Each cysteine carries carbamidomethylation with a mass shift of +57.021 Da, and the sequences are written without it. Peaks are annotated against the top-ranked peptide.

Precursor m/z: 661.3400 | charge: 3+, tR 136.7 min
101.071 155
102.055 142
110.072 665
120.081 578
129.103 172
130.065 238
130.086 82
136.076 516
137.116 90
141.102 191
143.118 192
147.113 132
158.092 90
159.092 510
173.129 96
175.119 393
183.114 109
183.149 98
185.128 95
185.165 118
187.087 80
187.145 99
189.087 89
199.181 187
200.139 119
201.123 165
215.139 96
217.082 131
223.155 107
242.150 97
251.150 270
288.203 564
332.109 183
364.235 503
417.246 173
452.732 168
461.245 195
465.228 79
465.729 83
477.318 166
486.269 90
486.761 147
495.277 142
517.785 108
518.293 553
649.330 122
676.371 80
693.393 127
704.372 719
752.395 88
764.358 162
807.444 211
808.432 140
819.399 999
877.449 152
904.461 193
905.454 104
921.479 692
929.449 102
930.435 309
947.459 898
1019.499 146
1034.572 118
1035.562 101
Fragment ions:
175.119  y1
288.203  y2
417.246  y3
518.293  y4
704.372  y5
819.399  y6
947.459  y7
364.235  b3
477.318  b4
693.393  b6
807.444  b7
921.479  b8
461.245  b8^2
1034.572  b9
517.785  b9^2
158.092  y1-17
929.449  y7-18
930.435  y7-17
465.228  y7-18^2
904.461  b8-17
452.732  b8-17^2
199.181  a2
187.145  internal IT-28
189.087  internal TD-28
215.139  internal IT
217.082  internal TD
223.155  internal LH-28
242.150  internal LQ
251.150  internal LH
101.071  immonium Q
102.055  immonium E
110.072  immonium H
159.092  immonium W
465.729  y7-18^2+i
Plausible peptides:
1) LLHITDNNLQDWTEIR isolated at M+1: probable
PTMs: none
Molecular formula: C87H137N25O28
Explained intensity: 68%
Cleavages seen: 12 of 15
Measured neutral mass: 1980.998 Da (M+1 peak)
Order taken from the database: L1-H3, T5-D6

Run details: The specimen is from Homo sapiens. FFPE tissue protein extraction, FASP digestion, Super-SILAC heavy standard spike-in, SAX fractionation into 6 fractions, LC-MS/MS on a Q Exactive. Sample details: material: prostate tissue, FFPE radical prostatectomy; method: Super-SILAC spike-in standard, Q Exactive; extract: whole cell protein extract, FASP digest, SAX fractionation. The enzyme used for digestion was trypsin. The experiment used HCD for fragmentation.